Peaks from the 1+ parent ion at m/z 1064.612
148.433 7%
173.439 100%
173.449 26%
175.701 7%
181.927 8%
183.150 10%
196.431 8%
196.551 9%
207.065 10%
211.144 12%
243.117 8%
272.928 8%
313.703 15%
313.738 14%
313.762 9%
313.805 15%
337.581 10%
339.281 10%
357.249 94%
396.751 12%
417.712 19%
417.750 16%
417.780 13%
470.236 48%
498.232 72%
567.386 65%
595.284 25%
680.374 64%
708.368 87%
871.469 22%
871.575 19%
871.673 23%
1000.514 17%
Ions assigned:
- 357.249: y3
- 470.236: a5
- 498.232: b5
- 567.386: y5
- 595.284: b6
- 680.374: a7
- 708.368: b7
Proposed peptide: VSSSHPLPLK
Confidence: 0.90
Modified residues: none | Calculated mass: 1063.6026 Da | Matched intensity: 52% | Measured neutral mass: 1063.605 Da | Order taken from the database: V1-H5, P8-K10

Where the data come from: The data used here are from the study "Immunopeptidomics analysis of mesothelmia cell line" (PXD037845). The biological source of the sample is Homo sapiens. The peptides under study were measured in the absence of a protease digestion step. Measured on Orbitrap Fusion.